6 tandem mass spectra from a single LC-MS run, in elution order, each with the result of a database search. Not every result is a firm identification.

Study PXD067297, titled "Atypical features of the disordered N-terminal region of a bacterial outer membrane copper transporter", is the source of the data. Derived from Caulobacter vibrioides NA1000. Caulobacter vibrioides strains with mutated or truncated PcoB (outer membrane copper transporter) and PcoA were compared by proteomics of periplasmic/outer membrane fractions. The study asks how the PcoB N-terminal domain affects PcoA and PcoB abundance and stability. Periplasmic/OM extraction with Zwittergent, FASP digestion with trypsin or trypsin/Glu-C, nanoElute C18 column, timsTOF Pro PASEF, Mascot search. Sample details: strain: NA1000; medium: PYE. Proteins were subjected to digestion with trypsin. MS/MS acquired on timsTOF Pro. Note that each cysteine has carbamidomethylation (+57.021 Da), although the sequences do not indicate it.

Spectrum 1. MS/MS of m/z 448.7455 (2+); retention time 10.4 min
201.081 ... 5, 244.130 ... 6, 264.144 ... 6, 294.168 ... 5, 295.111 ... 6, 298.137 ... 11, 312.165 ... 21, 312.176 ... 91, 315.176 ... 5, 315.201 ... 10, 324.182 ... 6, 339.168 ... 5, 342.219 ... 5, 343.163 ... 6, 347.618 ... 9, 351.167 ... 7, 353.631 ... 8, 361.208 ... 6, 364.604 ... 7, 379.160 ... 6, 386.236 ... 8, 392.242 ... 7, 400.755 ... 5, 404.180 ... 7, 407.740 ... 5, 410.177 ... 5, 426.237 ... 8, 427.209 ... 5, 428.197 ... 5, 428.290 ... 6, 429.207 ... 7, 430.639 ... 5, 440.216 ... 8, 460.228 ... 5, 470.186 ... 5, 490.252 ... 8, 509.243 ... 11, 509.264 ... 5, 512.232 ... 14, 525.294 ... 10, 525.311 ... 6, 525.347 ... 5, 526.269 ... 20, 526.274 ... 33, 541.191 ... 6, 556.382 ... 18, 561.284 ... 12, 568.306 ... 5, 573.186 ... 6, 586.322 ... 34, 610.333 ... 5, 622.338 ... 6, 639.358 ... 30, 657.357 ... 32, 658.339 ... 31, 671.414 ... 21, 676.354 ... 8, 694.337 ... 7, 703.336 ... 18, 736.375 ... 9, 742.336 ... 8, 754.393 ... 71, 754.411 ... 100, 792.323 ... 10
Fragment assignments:
y3 +PAK 315.201
y4 +A 386.236
y6 +AE 586.322
y7 +A 657.357
y8 +P 754.411
y6-H2O 568.306
y7-H2O 639.358
internal AAEA 343.163
internal PAAEA 440.216
First choice: AAPAAEAPAK
Estimated confidence: high, 85%
PTMs: none | Chemical formula: C39H65N11O13 | Bond coverage: 5 of 9 | Measured neutral mass: 895.476 Da | Residues whose order the peaks leave open: A5-E6, P8-K10

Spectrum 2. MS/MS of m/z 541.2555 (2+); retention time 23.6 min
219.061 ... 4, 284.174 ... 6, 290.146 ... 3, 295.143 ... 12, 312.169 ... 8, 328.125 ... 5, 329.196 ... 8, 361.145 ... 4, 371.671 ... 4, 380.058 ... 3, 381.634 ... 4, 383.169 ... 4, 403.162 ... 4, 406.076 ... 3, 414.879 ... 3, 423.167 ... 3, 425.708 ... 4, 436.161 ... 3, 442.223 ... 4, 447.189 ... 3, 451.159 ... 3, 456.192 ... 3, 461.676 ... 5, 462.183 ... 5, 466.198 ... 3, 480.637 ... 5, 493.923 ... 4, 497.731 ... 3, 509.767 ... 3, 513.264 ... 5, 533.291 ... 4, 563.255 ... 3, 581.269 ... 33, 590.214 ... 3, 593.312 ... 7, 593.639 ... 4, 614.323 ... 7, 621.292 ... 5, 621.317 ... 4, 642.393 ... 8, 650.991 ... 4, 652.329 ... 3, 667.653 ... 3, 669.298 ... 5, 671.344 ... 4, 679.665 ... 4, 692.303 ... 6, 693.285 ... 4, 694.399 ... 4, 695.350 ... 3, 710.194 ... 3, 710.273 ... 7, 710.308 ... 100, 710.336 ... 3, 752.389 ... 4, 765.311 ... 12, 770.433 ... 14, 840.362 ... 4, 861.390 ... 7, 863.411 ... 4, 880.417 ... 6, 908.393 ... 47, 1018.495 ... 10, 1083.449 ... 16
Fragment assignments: no assignments
First choice: no reliable match
Measured neutral mass: 1080.496 Da

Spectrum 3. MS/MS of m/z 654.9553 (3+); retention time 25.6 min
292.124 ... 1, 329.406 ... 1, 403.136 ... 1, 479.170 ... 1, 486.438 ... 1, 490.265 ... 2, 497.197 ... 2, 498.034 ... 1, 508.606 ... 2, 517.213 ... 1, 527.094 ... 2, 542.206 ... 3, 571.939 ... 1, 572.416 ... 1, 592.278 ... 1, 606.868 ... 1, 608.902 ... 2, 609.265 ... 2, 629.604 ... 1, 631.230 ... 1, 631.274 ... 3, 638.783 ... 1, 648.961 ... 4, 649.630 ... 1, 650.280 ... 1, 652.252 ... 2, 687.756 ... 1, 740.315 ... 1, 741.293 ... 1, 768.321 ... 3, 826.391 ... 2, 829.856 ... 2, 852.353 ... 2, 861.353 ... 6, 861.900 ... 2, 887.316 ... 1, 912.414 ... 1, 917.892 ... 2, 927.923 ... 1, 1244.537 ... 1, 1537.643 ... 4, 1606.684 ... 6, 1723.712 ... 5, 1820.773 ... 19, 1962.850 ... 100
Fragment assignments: no assignments
First choice: not identified
Measured neutral mass: 1961.844 Da

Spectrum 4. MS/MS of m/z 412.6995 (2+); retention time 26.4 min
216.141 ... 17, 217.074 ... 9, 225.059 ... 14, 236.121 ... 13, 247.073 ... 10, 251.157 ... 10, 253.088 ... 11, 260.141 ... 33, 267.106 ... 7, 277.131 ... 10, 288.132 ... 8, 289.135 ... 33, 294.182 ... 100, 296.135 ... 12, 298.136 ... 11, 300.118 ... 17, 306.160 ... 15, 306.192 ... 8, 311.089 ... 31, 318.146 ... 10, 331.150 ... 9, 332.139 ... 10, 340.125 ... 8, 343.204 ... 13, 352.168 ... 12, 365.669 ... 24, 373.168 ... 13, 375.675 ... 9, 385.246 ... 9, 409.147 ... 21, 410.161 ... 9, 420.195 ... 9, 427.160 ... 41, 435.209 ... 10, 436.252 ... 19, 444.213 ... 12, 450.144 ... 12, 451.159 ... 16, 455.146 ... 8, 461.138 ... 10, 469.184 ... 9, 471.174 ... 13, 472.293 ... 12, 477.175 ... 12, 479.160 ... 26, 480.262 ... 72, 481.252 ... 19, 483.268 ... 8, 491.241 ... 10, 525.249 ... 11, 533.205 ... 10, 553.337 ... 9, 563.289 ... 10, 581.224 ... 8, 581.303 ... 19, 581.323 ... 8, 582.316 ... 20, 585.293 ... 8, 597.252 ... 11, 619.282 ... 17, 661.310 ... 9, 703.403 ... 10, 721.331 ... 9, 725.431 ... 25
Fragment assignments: no assignments
First choice: unassigned
Measured neutral mass: 823.384 Da

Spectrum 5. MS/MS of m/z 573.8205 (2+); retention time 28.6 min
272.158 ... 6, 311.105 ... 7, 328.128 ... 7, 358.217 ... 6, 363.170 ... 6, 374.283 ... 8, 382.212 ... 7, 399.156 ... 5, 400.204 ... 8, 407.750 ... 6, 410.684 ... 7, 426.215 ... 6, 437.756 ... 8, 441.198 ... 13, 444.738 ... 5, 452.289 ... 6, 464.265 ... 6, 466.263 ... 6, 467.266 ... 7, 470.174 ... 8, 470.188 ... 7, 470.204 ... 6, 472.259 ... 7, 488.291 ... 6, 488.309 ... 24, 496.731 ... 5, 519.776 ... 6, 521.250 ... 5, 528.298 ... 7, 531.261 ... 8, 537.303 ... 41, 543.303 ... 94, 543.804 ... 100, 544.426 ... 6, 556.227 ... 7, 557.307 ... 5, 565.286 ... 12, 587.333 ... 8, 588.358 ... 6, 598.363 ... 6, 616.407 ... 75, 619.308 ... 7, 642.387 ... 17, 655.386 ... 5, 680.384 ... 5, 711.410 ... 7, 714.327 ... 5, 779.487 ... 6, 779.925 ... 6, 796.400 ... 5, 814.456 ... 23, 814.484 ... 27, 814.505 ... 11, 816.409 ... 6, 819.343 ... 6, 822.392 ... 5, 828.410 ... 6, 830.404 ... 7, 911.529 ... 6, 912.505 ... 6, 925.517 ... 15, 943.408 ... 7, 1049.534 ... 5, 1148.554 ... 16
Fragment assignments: no assignments
First choice: unassigned
Measured neutral mass: 1145.626 Da

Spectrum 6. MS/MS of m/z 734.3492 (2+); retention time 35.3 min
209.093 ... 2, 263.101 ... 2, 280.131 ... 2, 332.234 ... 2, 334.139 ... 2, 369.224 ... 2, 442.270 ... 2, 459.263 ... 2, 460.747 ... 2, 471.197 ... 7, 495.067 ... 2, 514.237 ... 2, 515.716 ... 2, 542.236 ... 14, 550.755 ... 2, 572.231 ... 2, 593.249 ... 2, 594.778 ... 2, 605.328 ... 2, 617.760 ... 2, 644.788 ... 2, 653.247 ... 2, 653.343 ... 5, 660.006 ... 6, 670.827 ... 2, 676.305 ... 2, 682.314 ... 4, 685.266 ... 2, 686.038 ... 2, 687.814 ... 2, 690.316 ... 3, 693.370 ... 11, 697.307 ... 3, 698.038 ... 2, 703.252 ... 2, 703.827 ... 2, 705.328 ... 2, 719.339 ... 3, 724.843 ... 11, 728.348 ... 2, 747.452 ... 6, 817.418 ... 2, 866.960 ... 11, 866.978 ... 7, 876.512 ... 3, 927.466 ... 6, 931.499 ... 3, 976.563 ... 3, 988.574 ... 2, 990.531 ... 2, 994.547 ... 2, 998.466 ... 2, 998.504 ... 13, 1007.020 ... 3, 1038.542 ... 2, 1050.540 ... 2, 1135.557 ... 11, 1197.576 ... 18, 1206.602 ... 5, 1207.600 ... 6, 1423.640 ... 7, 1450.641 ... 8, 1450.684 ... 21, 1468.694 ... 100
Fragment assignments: no assignments
First choice: not identified
Measured neutral mass: 1466.684 Da
Several fragments fit a peptide of similar m/z: DFAHASFAYGLNR [z=2] - b2 263.101, b3 334.139, b4 471.197, b5 542.236, y6 693.370, y8 927.466, y9 998.504, y10 1135.557, y11 1206.602